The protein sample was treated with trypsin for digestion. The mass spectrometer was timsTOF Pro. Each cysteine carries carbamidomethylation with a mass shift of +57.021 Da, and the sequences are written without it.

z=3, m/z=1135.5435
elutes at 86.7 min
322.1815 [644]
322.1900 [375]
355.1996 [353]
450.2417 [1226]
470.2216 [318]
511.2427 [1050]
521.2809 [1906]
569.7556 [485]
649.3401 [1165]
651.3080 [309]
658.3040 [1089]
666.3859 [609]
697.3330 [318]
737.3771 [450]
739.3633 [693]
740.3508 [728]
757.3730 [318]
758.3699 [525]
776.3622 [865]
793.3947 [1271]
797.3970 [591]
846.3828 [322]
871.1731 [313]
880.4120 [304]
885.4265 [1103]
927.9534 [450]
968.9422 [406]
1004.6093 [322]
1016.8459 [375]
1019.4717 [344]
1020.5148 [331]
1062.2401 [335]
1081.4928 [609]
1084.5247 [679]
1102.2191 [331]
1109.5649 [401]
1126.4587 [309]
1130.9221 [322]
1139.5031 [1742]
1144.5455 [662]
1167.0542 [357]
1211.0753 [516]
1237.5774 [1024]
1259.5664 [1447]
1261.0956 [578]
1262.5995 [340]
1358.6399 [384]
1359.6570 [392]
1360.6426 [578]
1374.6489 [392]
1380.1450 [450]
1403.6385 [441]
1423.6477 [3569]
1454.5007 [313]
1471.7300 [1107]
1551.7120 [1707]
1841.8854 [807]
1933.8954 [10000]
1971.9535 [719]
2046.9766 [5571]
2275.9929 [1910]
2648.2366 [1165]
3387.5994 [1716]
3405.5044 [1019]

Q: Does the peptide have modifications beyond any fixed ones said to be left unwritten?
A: Negative.

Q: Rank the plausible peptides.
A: DVLDNTVQTSDAVLPEGVQWVGCQGSQAQFR
Estimated probability: 99%

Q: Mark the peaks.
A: y2 322.1900 | y3 450.2417 | y4 521.2809 | y10++ 569.7556 | y5 649.3401 | b6 658.3040 | int. PEGVQW 697.3330 | b7-H2O 739.3633 | b7-NH3 740.3508 | b7 757.3730 | y13++ 776.3622 | y7 793.3947 | b8 885.4265 | y9 1081.4928 | y11 1237.5774 | b12 1259.5664 | b13 1358.6399 | y12 1423.6477 | b14 1471.7300 | y13 1551.7120 | y17 1933.8954 | y18 2046.9766 | y24 2648.2366